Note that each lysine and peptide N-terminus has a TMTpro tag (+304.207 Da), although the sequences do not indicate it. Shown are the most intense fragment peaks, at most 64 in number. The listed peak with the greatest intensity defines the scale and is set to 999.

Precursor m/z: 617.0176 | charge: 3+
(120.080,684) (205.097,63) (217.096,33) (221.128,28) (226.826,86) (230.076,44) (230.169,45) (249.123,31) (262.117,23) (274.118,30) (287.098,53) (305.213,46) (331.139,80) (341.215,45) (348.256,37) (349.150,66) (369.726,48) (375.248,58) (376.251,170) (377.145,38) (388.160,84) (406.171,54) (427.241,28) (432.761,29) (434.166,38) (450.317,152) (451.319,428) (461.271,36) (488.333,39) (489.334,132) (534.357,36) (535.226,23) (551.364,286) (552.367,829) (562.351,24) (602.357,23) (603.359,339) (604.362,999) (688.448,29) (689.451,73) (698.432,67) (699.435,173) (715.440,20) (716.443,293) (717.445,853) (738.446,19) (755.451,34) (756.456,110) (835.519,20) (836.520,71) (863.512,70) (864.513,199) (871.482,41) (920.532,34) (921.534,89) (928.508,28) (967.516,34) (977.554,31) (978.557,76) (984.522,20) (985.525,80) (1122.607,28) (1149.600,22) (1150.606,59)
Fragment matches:
120.080  Imm-F
205.097  internal FG
221.128  internal FT-CO
230.076  internal GGN(deam)
249.123  internal FT
262.117  internal FGG
287.098  internal GGN(deam)G
305.213  cleaved tag
341.215  y(3)-H2O++
348.256  a(1)+
369.726  y(4)-H2O++
376.251  b(1)+
377.145  internal FGGN(deam)
427.241  y(5)-H2O++
451.319  y(1)+
489.334  b(2)+
534.357  y(2)-H2O+
552.367  y(2)+
604.362  b(3)+
689.451  a(4)+
699.435  y(3)+
717.445  b(4)+
738.446  y(4)-H2O+
756.456  y(4)+
836.520  a(5)+
864.513  b(5)+
871.482  y(5)+
921.534  b(6)+
928.508  y(6)+
967.516  y(7)-H2O+
978.557  b(7)+
985.525  y(7)+
1122.607  a(9)+
1150.606  b(9)+
Possible peptides:
#1 AIDLFGGN(deam)GFTK - almost certain, 99%
Chemical formula: C73[13C]14H135N15[15N]4O24 | Monoisotopic mass: 1848.0278 Da | Explained intensity: 72% | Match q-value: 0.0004 | Protein match: Short/branched chain specific acyl-CoA dehydrogenase, mitochondrial (Bd1973, Q6MLN4) | Taxon: Bdellovibrio bacteriovorus | Precursor neutral mass: 1848.031 Da

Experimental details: Proteolytic enzyme: trypsin. Measurements were performed with Orbitrap Fusion Lumos as the instrument.